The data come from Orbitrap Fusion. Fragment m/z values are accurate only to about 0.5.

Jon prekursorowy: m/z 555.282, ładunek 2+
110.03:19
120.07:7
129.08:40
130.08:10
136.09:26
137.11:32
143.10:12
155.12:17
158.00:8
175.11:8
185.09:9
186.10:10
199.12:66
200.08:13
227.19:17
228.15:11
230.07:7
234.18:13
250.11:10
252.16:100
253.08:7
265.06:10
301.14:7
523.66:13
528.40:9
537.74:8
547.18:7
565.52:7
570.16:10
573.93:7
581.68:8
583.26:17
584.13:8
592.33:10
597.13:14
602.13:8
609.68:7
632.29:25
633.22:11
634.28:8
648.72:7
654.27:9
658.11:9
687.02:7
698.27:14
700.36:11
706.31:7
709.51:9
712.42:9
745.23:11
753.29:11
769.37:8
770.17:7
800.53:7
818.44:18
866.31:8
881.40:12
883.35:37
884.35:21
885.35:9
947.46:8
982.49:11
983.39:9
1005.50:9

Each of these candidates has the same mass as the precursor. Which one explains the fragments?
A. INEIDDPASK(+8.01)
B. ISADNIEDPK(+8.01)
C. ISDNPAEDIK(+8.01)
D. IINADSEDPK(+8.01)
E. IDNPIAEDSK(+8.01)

Answer: D, IINADSEDPK(+8.01).

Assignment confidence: 0.99
Interpreted peaks: 252.16 y2 | 199.12 a2 | 883.35 y8 | 137.11 y1-H2O | 884.35 y8 13C | 155.12 y1 | 227.19 b2 | 583.26 y5 | 698.27 y6 | 234.18 y2-H2O | 866.31 y8-NH3 | 769.37 y7 | 584.13 y5 13C